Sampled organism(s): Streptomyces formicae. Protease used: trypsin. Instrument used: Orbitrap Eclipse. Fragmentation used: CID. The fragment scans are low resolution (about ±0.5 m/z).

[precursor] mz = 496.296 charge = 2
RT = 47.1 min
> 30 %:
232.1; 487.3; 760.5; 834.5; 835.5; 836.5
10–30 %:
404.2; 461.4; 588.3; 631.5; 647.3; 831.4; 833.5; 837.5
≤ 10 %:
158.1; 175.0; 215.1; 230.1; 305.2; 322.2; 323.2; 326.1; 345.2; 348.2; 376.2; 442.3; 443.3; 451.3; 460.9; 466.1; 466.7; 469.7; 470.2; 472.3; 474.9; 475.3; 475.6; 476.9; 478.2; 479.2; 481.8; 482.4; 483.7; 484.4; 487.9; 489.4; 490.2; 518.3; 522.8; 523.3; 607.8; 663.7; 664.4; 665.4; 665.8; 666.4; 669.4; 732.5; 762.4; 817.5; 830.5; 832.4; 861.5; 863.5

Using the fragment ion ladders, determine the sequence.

Given a precursor m/z of 496.296 and a charge of 2+, the neutral mass equals 990.577 Da.

b series, N-terminal residue first, counted from a proton (1.007):
b1 404.2: +403.2 = V with the terminal +304.21
b2 461.4: +57.2 = G
b3 518.3: +56.9 = G
b4 631.5: +113.2 = L/I
b5 760.5: +129.0 = E
b6 817.5: +57.0 = G
Gap from the last b ion to MH+ - H2O: 156.1 = R

The match is the peptide [TMTpro]-VGGLEGR. Its calculated mass is 990.578 Da. Note that the steps do not separate L from I.

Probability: 0.95
Interpreted peaks:
m/z 232.1: y2
m/z 588.3: y6
m/z 404.2: b1
m/z 461.4: b2
m/z 518.3: b3
m/z 631.5: b4
m/z 760.5: b5
m/z 817.5: b6
m/z 158.1: y1-NH3
m/z 376.2: a1
m/z 490.2: a3
m/z 732.5: a5
m/z 487.3: precursor-H2O 2+